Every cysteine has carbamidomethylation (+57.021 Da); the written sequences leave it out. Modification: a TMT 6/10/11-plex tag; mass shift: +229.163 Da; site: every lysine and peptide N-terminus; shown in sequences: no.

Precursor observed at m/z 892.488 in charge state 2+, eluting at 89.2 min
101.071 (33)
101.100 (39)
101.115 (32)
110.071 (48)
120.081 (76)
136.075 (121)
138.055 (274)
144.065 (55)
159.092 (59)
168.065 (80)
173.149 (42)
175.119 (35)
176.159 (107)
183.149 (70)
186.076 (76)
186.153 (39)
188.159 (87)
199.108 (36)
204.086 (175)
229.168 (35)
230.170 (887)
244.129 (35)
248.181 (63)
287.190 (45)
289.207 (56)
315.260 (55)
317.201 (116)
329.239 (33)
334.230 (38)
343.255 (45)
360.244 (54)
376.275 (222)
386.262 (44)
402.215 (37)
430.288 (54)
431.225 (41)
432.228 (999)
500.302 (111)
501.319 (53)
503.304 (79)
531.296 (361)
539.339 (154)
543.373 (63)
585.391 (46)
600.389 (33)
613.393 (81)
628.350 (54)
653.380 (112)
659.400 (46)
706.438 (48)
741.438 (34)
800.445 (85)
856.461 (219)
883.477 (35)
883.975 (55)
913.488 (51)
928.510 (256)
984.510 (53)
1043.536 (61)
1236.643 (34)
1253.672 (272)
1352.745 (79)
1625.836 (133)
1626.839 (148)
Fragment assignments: 376.275 -> y1, 539.339 -> y2, 653.380 -> y3, 800.445 -> y4, 928.510 -> y6, 1043.536 -> y7, 1253.672 -> y9, 1352.745 -> y10, 317.201 -> b1, 432.228 -> b2, 531.296 -> b3, 628.350 -> b4, 741.438 -> b5, 856.461 -> b6, 913.488 -> b7, 984.510 -> b8, 1236.643 -> y9-17, 289.207 -> a1, 503.304 -> a3, 883.477 -> parent-18^2+, 883.975 -> parent-17^2+, 120.081 -> immonium F, 136.075 -> immonium Y, 230.170 -> intact tag
Top hit: SDVPIDGAFNYK
Confidence in the match: 99%
PTMs: only the fixed ones | Elemental formula: C76[13C]8H128N16[15N]2O24 | Calculated mass: 1782.9558 Da | Intensity explained: 63% | Backbone bonds with an ion: 11 of 11 | Source protein: Prolactin-inducible protein homolog (PIP, F6V6R7) | Protein's organism: Equus caballus | Measured neutral mass: 1782.961 Da | Peptide ends: one end was not made by the enzyme

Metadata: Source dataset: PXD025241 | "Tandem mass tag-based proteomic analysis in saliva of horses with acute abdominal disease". Sample source (organism): Equus caballus. The sample: material: saliva; mixed conditions: acute abdominal disease and healthy horses with pooled internal standard. Digestion enzyme: trypsin. Mass spectrometer: Q Exactive Plus.